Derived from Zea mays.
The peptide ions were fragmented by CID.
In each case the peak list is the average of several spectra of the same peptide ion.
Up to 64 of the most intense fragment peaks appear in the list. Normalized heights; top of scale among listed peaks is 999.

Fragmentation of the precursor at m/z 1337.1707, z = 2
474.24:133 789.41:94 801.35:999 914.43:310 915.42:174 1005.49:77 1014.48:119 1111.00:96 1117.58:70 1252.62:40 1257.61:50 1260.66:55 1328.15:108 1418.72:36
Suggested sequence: LGGLIGYDNTLWNGSVVLPDDAPMR (weak, 60%); alternatively anything else (weak, 40%)
Annotated peaks:
y4	474.24
b8	789.41
y7	801.35
y8	914.43
y8 iso1	915.42
b11	1117.58
prec-H2O++	1328.15